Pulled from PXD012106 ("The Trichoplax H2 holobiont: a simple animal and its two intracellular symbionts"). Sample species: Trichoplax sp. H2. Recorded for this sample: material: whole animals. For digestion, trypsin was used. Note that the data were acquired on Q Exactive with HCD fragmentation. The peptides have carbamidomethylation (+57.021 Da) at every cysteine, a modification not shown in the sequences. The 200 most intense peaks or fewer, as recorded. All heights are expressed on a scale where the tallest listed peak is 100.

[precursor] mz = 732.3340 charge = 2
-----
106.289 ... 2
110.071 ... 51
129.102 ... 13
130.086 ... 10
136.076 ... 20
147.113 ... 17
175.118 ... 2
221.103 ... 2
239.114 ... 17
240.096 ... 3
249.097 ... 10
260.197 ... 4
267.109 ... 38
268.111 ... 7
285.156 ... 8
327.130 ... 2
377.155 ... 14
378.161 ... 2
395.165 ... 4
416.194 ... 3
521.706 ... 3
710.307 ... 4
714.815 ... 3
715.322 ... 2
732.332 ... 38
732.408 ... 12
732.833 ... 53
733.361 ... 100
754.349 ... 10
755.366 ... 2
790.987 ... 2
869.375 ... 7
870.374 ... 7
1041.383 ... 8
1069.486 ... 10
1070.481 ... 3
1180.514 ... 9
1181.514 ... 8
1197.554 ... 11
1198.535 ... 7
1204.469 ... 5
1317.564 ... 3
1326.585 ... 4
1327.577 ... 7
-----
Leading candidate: HEQSIDCGGGYIK
Certainty: 99%
PTMs: only the fixed ones | Elemental formula: C61H94N18O22S | Calculated mass: 1462.6511 Da | Mass error: +1.6 ppm | Cleavages seen: 8 of 12 | Source protein: Calreticulin (TRIADDRAFT_63359, B3S3X6) | Position in protein: 99-111 | Order taken from the database: S4-I5, C7-G10
Assigned peaks:
m/z 110.071: imm(H)
m/z 129.102: y1-18
m/z 130.086: y1-17
m/z 136.076: imm(Y)
m/z 147.113: y1
m/z 239.114: a2
m/z 249.097: b2-18
m/z 260.197: y2
m/z 267.109: b2
m/z 268.111: b2 13C
m/z 377.155: b3-18
m/z 378.161: b3-18 13C
m/z 395.165: b3
m/z 710.307: b6
m/z 732.332: parent^2
m/z 732.833: parent^2 13C
m/z 754.349: y7
m/z 869.375: y8
m/z 870.374: y8 13C
m/z 1041.383: b10
m/z 1069.486: y10
m/z 1070.481: y10 13C
m/z 1180.514: y11-17
m/z 1181.514: y11-17 13C
m/z 1197.554: y11
m/z 1204.469: b11
m/z 1317.564: b12
m/z 1326.585: y12